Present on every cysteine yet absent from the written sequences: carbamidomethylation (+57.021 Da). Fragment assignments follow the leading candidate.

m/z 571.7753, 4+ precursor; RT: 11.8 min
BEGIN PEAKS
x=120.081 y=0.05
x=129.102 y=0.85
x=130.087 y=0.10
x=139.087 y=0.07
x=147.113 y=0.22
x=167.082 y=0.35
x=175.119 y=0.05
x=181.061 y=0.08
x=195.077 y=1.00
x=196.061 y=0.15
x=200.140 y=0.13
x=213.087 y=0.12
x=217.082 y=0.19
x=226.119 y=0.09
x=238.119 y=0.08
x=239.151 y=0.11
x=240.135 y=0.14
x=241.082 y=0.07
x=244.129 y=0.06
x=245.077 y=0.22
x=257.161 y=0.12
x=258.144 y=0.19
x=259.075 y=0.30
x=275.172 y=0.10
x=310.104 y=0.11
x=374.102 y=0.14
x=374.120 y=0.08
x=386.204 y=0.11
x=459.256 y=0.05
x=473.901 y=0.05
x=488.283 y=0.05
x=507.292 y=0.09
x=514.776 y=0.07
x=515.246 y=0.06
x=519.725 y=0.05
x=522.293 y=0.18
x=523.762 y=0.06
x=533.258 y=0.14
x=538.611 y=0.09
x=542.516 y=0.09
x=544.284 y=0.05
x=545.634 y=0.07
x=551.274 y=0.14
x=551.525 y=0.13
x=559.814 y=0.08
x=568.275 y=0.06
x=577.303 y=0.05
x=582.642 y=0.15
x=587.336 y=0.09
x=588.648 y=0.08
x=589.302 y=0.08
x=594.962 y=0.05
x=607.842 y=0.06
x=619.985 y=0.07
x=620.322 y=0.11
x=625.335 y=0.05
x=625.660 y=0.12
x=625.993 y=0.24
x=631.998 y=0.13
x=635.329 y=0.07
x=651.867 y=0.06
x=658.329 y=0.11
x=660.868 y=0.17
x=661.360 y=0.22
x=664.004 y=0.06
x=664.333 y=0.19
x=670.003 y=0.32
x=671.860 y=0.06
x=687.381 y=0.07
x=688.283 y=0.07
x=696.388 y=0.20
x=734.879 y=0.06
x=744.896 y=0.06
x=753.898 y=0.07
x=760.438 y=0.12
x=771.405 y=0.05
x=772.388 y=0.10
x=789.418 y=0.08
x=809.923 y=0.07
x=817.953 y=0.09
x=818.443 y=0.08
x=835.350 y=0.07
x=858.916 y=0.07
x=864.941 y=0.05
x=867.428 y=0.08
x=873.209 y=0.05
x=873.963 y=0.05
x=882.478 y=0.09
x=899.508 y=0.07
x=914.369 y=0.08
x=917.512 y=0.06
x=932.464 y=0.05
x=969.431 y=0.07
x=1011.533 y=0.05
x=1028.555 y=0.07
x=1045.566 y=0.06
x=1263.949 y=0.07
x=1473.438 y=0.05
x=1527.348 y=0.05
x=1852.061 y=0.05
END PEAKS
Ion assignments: y(1) at 147.113 | y(2) at 275.172 | y(4) at 533.258 | y(5) at 661.360 | y(6) at 789.418 | y(7) at 917.512 | y(7)^2 at 459.256 | y(8) at 1045.566 | y(9)^2 at 587.336 | y(10)^2 at 660.868 | y(11)^2 at 696.388 | y(12)^2 at 760.438 | y(12)^3 at 507.292 | y(13)^2 at 817.953 | y(13)^3 at 545.634 | y(14)^2 at 882.478 | y(14)^3 at 588.648 | y(16)^3 at 670.003 | y(1)-H2O at 129.102 | y(1)-NH3 at 130.087 | y(2)-H2O at 257.161 | y(2)-NH3 at 258.144 | y(3)-H2O at 386.204 | y(4)-H2O at 515.246 | y(6)-H2O at 771.405 | y(6)-NH3 at 772.388 | y(7)-H2O at 899.508 | y(8)-NH3 at 1028.555 | y(8)-NH3^2 at 514.776 | y(10)-H2O^2 at 651.867 | y(11)-H2O^2 at 687.381 | y(14)-NH3^2 at 873.963 | b(2)-CH4SO at 213.087 | b(2)-H2O at 259.075 | b(3)-H2O at 374.102 | internal-DEE at 374.120 | imm F at 120.081
Best candidate: EM[Oxidation]DEEDKAFKQKQKEEQK
Confidence in the match: very strong, 99%
PTMs: oxidation on M2
Elemental formula: C95H154N26O37S
Explained intensity: 42%
Cleavages seen: 14 of 17
Protein's organism: Homo sapiens
Measured neutral mass: 2283.072 Da

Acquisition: This sample is of Homo sapiens origin. Proteolytic enzyme: trypsin. Ions fragmented via HCD.